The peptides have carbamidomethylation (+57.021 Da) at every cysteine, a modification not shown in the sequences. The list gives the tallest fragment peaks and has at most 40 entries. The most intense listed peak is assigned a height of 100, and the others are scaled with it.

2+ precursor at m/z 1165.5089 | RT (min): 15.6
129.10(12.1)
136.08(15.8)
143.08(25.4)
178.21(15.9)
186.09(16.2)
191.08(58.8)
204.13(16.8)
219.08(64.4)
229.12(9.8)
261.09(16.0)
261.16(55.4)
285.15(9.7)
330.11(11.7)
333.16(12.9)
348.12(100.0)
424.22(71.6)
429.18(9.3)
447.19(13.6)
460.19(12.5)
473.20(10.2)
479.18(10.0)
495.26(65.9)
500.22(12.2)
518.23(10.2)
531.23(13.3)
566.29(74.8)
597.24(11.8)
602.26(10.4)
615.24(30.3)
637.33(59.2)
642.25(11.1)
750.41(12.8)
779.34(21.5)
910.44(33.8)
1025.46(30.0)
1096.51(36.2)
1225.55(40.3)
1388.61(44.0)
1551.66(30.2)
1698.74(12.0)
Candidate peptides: {"SMEVANFYYEADCLAAAYGGK": "99%"}
PTMs: only the fixed ones | Precursor mass error: +0.1 ppm | Matched intensity: 93% | Bonds covered: 18 of 20 | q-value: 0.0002 | Neutral mass: 2329.003 Da | Stretches of unproven order: S1-M2, G20-K21
Fragment annotation:
129.10(12.1) <y1-H2O>
136.08(15.8) <immonium Y>
143.08(25.4) <internal AA>
178.21(15.9) <none>
186.09(16.2) <internal AN>
191.08(58.8) <a2>
204.13(16.8) <y2>
219.08(64.4) <b2>
229.12(9.8) <internal EV>
261.09(16.0) <internal ME>
261.16(55.4) <y3>
285.15(9.7) <internal VAN>
330.11(11.7) <b3-H2O>
333.16(12.9) <internal ANF>
348.12(100.0) <b3>
424.22(71.6) <y4>
429.18(9.3) <b4-H2O>
447.19(13.6) <b4>
460.19(12.5) <internal ADCL>
473.20(10.2) <none>
479.18(10.0) <none>
495.26(65.9) <y5>
500.22(12.2) <b5-H2O>
518.23(10.2) <b5>
531.23(13.3) <none>
566.29(74.8) <y6>
597.24(11.8) <none>
602.26(10.4) <none>
615.24(30.3) <b6-NH3>
637.33(59.2) <y7>
642.25(11.1) <none>
750.41(12.8) <y8>
779.34(21.5) <b7>
910.44(33.8) <y9>
1025.46(30.0) <y10>
1096.51(36.2) <y11>
1225.55(40.3) <y12>
1388.61(44.0) <y13>
1551.66(30.2) <y14>
1698.74(12.0) <y15>

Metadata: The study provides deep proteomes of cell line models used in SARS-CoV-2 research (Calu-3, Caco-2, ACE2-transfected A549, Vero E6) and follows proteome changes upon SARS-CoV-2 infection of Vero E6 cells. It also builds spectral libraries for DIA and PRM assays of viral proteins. Proteolytic enzyme: trypsin. The measurements were made on Orbitrap Fusion Lumos.